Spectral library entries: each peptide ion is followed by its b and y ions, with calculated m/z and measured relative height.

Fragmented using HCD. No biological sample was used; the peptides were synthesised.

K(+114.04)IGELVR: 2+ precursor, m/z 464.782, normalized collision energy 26
175.119 ... 6 "y1" | 274.187 ... 3 "y2" | 356.229 ... 12 "b2" | 387.271 ... 5 "y3" | 413.251 ... 1 "b3" |
516.314 ... 3 "y4" | 542.293 ... 1 "b4" | 573.336 ... 100 "y5" | 655.377 ... 2 "b5" | 686.420 ... 18 "y6" |
754.446 ... 2 "b6"

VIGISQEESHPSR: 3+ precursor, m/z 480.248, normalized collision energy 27
175.119 ... 1 "y1" | 213.160 ... 15 "b2" | 270.181 ... 6 "b3" | 359.204 ... 17 "y3" | 485.223 ... 4 "y8^2" |
496.263 ... 3 "y4" | 528.739 ... 39 "y9^2" | 583.295 ... 5 "y5" | 585.281 ... 6 "y10^2" | 613.792 ... 100 "y11^2" |
670.334 ... 9 "y12^2" | 712.337 ... 4 "y6" | 841.380 ... 6 "y7" | 969.438 ... 2 "y8" | 1056.470 ... 4 "y9"

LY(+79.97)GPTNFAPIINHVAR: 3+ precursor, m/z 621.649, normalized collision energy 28
175.119 ... 2 "y1" | 246.156 ... 3 "y2" | 345.224 ... 2 "y3" | 355.209 ... 3 "y6^2" | 357.121 ... 11 "b2" |
411.751 ... 2 "y7^2" | 414.142 ... 4 "b3" | 460.277 ... 49 "y8^2" | 482.283 ... 4 "y4" | 495.796 ... 9 "y9^2" |
569.330 ... 2 "y10^2" | 596.326 ... 12 "y5" | 612.243 ... 3 "b5" | 626.352 ... 2 "y11^2" | 709.410 ... 18 "y6" |
725.402 ... 3 "y13^2" | 726.286 ... 46 "b6" | 753.912 ... 10 "y14^2" | 822.494 ... 7 "y7" | 873.354 ... 12 "b7" |
875.427 ... 5 "y15^2" | 919.547 ... 100 "y8" | 944.391 ... 8 "b8" | 990.584 ... 10 "y9" | 1137.653 ... 2 "y10" |
1154.528 ... 1 "b10" | 1251.696 ... 2 "y11"

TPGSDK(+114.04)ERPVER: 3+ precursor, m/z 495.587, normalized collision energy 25
199.108 ... 11 "b2" | 500.283 ... 2 "y4" | 514.286 ... 9 "y7^2" | 571.799 ... 7 "y8^2" | 615.315 ... 9 "y9^2" |
643.826 ... 100 "y10^2" | 655.820 ... 2 "b11^2" | 692.352 ... 33 "y11^2"

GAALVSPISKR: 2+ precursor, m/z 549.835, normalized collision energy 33
129.066 ... 8 "b2" | 175.119 ... 7 "y1" | 200.103 ... 50 "b3" | 300.695 ... 6 "y5^2" | 313.187 ... 32 "b4" |
344.211 ... 10 "y6^2" | 390.246 ... 3 "y3" | 393.745 ... 6 "y7^2" | 412.255 ... 7 "b5" | 450.287 ... 11 "y8^2" |
485.806 ... 12 "y9^2" | 499.287 ... 2 "b6" | 503.330 ... 2 "y4" | 521.324 ... 2 "y10^2" | 600.383 ... 41 "y5" |
687.415 ... 100 "y6" | 786.483 ... 73 "y7" | 899.567 ... 12 "y8" | 970.604 ... 4 "y9"

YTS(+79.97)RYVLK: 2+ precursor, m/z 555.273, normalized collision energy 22
147.113 ... 100 "y1" | 260.197 ... 90 "y2" | 265.118 ... 8 "b2" | 359.265 ... 21 "y3" | 423.218 ... 28 "y6^2" |
432.117 ... 15 "b3" | 473.742 ... 18 "y7^2" | 482.220 ... 8 "b7^2" | 678.430 ... 27 "y5" | 751.281 ... 24 "b5" |
845.428 ... 11 "y6" | 850.349 ... 71 "b6" | 963.434 ... 90 "b7"

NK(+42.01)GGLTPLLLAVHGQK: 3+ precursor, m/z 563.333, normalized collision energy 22
147.113 ... 1 "y1" | 285.156 ... 33 "b2" | 320.182 ... 1 "y6^2" | 332.193 ... 2 "y3" | 342.177 ... 2 "b3" |
355.695 ... 2 "b7^2" | 376.724 ... 2 "y7^2" | 412.237 ... 2 "b8^2" | 433.266 ... 2 "y8^2" | 468.779 ... 6 "b9^2" |
469.252 ... 3 "y4" | 512.283 ... 1 "b5" | 525.321 ... 17 "b10^2" | 538.335 ... 11 "y10^2" | 560.840 ... 3 "b11^2" |
568.320 ... 4 "y5" | 588.859 ... 7 "y11^2" | 613.330 ... 2 "b6" | 639.357 ... 9 "y6" | 645.401 ... 2 "y12^2" |
673.911 ... 11 "y13^2" | 678.904 ... 2 "b13^2" | 702.422 ... 100 "y14^2" | 707.414 ... 4 "b14^2" | 752.441 ... 8 "y7" |
823.467 ... 5 "b8" | 865.525 ... 4 "y8" | 936.551 ... 3 "b9" | 1075.662 ... 6 "y10"

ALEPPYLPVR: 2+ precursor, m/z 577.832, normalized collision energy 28
185.128 ... 13 "b2" | 314.171 ... 3 "b3" | 371.240 ... 8 "y3" | 372.724 ... 12 "y6^2" | 421.250 ... 100 "y7^2" |
484.324 ... 2 "y4" | 647.388 ... 2 "y5" | 744.440 ... 9 "y6" | 841.493 ... 23 "y7" | 970.536 ... 3 "y8"

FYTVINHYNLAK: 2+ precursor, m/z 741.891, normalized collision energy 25
147.113 ... 60 "y1" | 218.150 ... 45 "y2" | 311.139 ... 54 "b2" | 331.234 ... 12 "y3" | 412.187 ... 52 "b3" |
445.277 ... 15 "y4" | 486.767 ... 13 "y8^2" | 511.255 ... 25 "b4" | 536.301 ... 21 "y9^2" | 586.825 ... 100 "y10^2" |
608.340 ... 25 "y5" | 633.319 ... 8 "b10^2" | 668.356 ... 38 "y11^2" | 745.399 ... 33 "y6" | 859.442 ... 81 "y7" |
875.441 ... 13 "b7" | 972.526 ... 92 "y8" | 1071.595 ... 45 "y9" | 1152.547 ... 20 "b9" | 1172.642 ... 74 "y10" |
1265.631 ... 32 "b10" | 1336.668 ... 33 "b11"

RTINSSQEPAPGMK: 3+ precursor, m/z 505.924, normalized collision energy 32
147.113 ... 21 "y1" | 186.124 ... 6 "b3^2" | 278.153 ... 7 "y2" | 286.661 ... 3 "b5^2" | 300.662 ... 24 "y6^2" |
335.175 ... 6 "y3" | 371.240 ... 15 "b3" | 432.228 ... 100 "y4" | 458.728 ... 5 "b8^2" | 485.283 ... 26 "b4" |
503.265 ... 17 "y5" | 516.245 ... 5 "y10^2" | 572.315 ... 27 "b5" | 600.317 ... 93 "y6" | 659.347 ... 31 "b6" |
729.360 ... 15 "y7" | 787.406 ... 29 "b7" | 857.419 ... 12 "y8" | 916.448 ... 9 "b8"